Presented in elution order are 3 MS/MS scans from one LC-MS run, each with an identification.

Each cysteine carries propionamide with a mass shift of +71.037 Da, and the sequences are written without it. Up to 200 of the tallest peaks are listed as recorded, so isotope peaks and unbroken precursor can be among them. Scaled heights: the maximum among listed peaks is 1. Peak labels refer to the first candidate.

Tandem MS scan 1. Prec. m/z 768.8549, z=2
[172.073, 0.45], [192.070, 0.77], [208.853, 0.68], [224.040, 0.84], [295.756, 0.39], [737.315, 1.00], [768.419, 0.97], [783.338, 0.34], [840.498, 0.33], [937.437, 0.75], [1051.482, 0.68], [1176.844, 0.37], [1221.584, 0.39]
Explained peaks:
737.315,y6
937.437,y8 +TV
1051.482,y9 +N
1221.584,y11 +GL
172.073,b2 +NG
Best hit: NGGSGLNTVSDSSWR
Probability correct: 90%
Formula: C62H97N21O25
Theoretical neutral mass: 1535.6964 Da
Intensity explained: 41%

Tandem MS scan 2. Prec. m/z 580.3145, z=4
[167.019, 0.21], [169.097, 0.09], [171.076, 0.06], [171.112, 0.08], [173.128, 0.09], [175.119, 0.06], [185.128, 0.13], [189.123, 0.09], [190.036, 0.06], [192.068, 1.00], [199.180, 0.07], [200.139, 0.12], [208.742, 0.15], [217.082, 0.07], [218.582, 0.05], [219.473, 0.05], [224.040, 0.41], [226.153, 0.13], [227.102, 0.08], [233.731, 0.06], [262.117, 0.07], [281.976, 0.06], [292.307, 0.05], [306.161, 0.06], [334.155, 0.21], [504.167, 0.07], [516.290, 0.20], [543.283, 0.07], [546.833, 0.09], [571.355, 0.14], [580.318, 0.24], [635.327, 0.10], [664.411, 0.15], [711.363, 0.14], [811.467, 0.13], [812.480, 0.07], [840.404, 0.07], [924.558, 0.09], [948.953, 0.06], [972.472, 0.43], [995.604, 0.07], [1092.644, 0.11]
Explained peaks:
664.411,y6
811.467,y7 +F
924.558,y8 +L
995.604,y9 +A
1092.644,y10 +P
546.833,y10^2
171.112,b2 +GI
Best hit: GIPKPESEATSEPALFGPHILK
Probability correct: 90%
Formula: C106H168N26O32
Theoretical neutral mass: 2317.2318 Da
Intensity explained: 13%

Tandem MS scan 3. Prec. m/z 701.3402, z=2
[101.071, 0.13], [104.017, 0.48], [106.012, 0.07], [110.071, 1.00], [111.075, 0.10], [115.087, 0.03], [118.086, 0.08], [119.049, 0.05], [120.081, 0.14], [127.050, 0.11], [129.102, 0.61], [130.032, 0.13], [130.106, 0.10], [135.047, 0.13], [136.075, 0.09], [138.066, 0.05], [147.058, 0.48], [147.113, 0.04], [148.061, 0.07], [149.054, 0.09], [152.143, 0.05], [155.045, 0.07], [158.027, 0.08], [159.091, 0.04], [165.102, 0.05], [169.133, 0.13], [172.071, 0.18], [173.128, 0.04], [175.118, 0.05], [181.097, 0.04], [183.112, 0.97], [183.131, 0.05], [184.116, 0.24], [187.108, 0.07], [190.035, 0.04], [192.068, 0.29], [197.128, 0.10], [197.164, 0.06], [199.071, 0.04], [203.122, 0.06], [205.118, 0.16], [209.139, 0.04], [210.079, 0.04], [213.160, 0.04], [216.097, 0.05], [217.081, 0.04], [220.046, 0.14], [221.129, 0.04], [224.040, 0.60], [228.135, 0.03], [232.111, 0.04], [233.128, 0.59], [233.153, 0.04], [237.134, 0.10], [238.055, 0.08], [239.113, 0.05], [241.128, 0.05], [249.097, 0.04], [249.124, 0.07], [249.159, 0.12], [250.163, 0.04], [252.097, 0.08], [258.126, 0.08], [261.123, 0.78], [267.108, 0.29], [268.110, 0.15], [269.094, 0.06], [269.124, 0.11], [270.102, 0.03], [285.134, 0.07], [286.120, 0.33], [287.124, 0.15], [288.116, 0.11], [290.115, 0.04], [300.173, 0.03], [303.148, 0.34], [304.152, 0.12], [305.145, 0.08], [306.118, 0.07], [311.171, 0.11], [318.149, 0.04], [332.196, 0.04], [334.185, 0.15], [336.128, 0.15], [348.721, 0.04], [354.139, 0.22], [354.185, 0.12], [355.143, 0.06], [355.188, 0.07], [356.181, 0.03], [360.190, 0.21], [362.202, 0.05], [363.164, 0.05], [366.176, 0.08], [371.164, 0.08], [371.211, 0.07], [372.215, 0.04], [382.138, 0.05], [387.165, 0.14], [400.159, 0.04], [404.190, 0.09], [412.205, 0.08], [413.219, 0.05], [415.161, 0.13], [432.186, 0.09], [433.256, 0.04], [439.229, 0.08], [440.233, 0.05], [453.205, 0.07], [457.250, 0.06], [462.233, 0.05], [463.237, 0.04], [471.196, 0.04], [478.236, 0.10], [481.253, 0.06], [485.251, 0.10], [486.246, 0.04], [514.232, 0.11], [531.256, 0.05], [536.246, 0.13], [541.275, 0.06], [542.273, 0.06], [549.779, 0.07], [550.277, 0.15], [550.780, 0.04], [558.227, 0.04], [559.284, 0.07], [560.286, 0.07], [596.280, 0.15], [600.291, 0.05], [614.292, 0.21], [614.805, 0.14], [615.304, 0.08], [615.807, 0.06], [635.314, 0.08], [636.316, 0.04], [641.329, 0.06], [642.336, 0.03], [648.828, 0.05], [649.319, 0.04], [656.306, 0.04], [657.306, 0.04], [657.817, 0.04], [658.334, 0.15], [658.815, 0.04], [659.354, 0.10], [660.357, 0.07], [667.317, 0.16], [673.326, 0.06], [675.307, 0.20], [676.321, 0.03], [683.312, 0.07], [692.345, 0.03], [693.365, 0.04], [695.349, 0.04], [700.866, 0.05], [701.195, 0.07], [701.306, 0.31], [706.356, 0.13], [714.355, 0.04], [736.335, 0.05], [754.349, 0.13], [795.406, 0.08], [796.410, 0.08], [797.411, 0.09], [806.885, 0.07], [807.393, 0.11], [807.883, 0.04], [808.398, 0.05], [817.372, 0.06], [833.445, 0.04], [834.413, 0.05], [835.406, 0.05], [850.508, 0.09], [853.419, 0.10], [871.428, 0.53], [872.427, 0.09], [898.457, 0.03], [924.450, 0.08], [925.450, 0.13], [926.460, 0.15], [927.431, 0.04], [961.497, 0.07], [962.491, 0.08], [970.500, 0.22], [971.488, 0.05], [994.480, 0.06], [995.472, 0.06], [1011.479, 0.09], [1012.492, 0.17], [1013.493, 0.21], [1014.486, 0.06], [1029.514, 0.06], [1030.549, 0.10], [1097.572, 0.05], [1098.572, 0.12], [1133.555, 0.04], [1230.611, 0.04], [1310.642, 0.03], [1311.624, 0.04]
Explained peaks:
147.113,y1 +K
706.356,y6
853.419,y7 +F
1011.479,y9 +SA
478.236,b4
924.450,b8
995.472,b9 +A
129.102,y1-18
835.406,y7-18
994.480,y9-17
531.256,b5-18
692.345,p-18^2
120.081,immonium F
130.106,y1-18+i
Best hit: FDKSAFDIAMEK
Probability correct: 90%
Formula: C63H96N14O20S
Theoretical neutral mass: 1400.6646 Da
Intensity explained: 7%

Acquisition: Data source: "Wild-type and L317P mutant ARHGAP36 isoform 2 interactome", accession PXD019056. The biological material was derived from Mus musculus. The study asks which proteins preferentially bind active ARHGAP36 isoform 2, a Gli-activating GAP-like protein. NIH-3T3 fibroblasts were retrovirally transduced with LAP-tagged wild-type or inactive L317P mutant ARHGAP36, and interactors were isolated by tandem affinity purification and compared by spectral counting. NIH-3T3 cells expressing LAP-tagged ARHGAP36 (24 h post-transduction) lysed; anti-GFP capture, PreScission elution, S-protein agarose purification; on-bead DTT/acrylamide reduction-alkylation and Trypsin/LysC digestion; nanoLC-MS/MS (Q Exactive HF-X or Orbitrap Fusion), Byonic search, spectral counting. The sample: strain: NIH-3T3; material: fibroblast cells; treatment: retroviral transduction of ARHGAP36-LAP; time: 24 hours after transduction; medium: DMEM with 10% calf serum; extract: LAP tandem affinity purification (anti-GFP and S-protein beads), on-bead digest. Protease used: trypsin.